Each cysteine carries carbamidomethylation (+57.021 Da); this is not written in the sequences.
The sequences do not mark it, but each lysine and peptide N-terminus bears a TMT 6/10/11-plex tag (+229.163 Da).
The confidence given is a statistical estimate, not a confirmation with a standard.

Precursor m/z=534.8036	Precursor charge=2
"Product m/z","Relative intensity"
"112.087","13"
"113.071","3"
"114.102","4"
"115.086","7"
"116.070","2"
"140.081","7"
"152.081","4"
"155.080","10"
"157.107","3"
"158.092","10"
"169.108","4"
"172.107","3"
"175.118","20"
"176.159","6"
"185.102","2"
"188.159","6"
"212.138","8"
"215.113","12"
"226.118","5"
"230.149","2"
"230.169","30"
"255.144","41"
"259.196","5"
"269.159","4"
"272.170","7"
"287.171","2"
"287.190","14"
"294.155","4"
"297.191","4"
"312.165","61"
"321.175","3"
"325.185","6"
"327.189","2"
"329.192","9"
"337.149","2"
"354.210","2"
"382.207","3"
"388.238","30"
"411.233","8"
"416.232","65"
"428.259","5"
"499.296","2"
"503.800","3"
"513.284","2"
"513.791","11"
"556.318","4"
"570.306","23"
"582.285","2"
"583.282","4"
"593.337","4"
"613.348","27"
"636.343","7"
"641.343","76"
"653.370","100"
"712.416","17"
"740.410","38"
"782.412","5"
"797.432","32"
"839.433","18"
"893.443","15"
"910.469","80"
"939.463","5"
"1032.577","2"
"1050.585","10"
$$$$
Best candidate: GEPGAVGPR
Estimated confidence: 99%
Formula: C43[13C]4H78N13[15N]O14
Error: -0.0 ppm
Explained intensity: 74%
Bonds covered: 8 of 8
Source protein: Fibrillar collagen NC1 domain-containing protein (NEMVEDRAFT_v1g80945, A7RG67)
Protein's organism: Nematostella vectensis
Precursor neutral mass: 1067.593 Da
Identified fragments: 653.370 -> y7; 641.343 -> b5; 416.232 -> b2; 312.165 -> y3-NH3; 255.144 -> y2-NH3; 740.410 -> b6; 797.432 -> b7; 230.169 -> tag ion; 388.238 -> a2; 613.348 -> a5; 570.306 -> b4; 175.118 -> y1; 712.416 -> a6; 287.190 -> b1; 112.087 -> imm. R-NH3; 158.092 -> y1-NH3; 155.080 -> int. PG; 329.192 -> y3; 411.233 -> y4-NH3; 272.170 -> y2; 636.343 -> y7-NH3; 325.185 -> int. PGAV; 226.118 -> int. PGA; 782.412 -> y8; 428.259 -> y4; 259.196 -> a1; 556.318 -> y6; 382.207 -> int. PGAVG; 157.107 -> y1-H2O; 499.296 -> y5; 327.189 -> y7(2+); 513.284 -> b3

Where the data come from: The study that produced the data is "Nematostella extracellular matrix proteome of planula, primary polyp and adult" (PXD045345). Sample: Nematostella vectensis. Recorded for this sample: material: decellularized mesoglea (extracellular matrix). Cleavage enzyme: trypsin. MS used: Q Exactive.